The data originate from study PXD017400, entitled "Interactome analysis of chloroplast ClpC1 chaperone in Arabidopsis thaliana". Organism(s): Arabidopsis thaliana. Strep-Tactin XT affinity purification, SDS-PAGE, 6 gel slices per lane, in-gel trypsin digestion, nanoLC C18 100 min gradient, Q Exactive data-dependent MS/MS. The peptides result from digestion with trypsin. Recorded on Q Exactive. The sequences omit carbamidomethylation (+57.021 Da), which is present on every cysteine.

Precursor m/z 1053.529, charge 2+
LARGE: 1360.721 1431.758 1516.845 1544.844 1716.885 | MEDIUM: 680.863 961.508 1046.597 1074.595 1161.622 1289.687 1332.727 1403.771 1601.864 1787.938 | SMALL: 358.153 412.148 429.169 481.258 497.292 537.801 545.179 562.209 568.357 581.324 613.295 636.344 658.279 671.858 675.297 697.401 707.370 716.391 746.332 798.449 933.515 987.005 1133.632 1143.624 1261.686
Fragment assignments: 562.209 = y6 | 675.297 = y7 | 746.332 = y8 | 568.357 = b5 | 697.401 = b6 | 798.449 = b7 | 961.508 = b8 | 1074.595 = b9 | 1161.622 = b10 | 581.324 = b10^2+ | 1289.687 = b11 | 1360.721 = b12 | 680.863 = b12^2+ | 1431.758 = b13 | 716.391 = b13^2+ | 1544.844 = b14 | 1601.864 = b15 | 1716.885 = b16 | 1787.938 = b17 | 987.005 = b19^2+ | 545.179 = y6-NH3 | 658.279 = y7-NH3 | 1143.624 = b10-H2O | 636.344 = b11-H2O^2+ | 671.858 = b12-H2O^2+ | 707.370 = b13-H2O^2+ | 933.515 = a8 | 1046.597 = a9 | 1133.632 = a10 | 1261.686 = a11 | 1332.727 = a12 | 1403.771 = a13 | 1516.845 = a14
Possible sequences:
#1 RVQLAETYLSQAALGDANAD, probability 99%
Monoisotopic mass: 2105.0389 Da
Matched intensity: 95%
Cleavages seen: 14 of 19
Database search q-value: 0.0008
Peptide ends: one end was not made by the enzyme